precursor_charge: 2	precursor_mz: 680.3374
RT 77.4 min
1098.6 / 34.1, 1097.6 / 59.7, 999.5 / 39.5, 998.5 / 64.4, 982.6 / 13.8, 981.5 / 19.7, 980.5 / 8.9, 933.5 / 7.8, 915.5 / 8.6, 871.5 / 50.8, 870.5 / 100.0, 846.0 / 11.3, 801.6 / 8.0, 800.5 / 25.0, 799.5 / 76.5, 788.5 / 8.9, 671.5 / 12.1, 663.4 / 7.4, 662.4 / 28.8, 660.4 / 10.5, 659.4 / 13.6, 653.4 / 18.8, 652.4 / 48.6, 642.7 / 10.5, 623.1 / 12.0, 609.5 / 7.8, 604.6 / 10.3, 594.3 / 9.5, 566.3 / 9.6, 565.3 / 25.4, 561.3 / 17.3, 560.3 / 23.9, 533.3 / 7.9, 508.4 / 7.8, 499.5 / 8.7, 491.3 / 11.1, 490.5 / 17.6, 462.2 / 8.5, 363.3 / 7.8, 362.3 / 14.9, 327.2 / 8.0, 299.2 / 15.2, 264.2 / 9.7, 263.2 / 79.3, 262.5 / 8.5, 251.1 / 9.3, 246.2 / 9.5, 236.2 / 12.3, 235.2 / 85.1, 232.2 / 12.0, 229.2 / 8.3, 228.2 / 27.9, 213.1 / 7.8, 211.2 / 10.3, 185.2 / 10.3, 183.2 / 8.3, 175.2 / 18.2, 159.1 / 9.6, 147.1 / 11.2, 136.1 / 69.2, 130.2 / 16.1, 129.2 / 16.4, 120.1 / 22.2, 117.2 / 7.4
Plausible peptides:
1) YVVQAFSGFEGR (confident, 99%)
Mass error: -1.2 ppm | Intensity explained: 61% | Bond coverage: 9 of 11 | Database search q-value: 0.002
Ion assignments: Imm-F at 120.1, y1 at 175.2, y2 at 232.2, a2 at 235.2, b2 at 263.2, b3 at 362.3, a4 at 462.2, y4-NH3 at 491.3, y4 at 508.4, a5 at 533.3, b5 at 561.3, y5 at 565.3, y5 13C at 566.3, y6 at 652.4, y6 13C at 653.4, parent-H2O^2 at 671.5, y7 at 799.5, y7 13C at 800.5, y8 at 870.5, y8 13C at 871.5, y9-H2O at 980.5, b9-H2O or y9-NH3 at 981.5, y9 at 998.5, y10 at 1097.6, y10 13C at 1098.6

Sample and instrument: The digestion used trypsin. Fragmentation was carried out by HCD, with Orbitrap Fusion as the instrument. Fragment masses are of low resolution, good to about 0.5 m/z.